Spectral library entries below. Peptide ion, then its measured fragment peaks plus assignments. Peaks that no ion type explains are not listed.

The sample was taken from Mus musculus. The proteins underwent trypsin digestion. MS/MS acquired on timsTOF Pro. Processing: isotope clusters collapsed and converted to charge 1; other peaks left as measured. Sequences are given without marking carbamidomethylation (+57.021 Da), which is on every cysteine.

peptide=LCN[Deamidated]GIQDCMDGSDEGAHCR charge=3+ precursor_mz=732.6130
446.167,201 = b4
472.205,371 = y3
494.702,171 = y9 2+
600.261,471 = y5
819.291,559 = y14 2+
844.338,297 = y7
904.343,274 = y16 2+
931.378,198 = y8
988.383,449 = y9
1103.416,624 = y10
1509.507,350 = y13
1922.702,999 = y17
2082.737,810 = y18
Est. probability: 0.98

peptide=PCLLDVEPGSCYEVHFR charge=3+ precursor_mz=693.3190
230.090,48 = a2
258.088,121 = b2
371.171,260 = b3
459.243,131 = y3
484.262,72 = b4
558.307,44 = y4
581.270,106 = b5-H2O
599.282,458 = b5
617.284,74 = y10-H2O 2+
687.354,261 = y5
690.815,48 = y11 2+
827.404,226 = b7
850.420,265 = y6
993.425,76 = y7-NH3
1010.445,48 = y7
1097.482,60 = y8
1251.558,999 = y10
1362.593,288 = y11-H2O
Est. probability: 0.99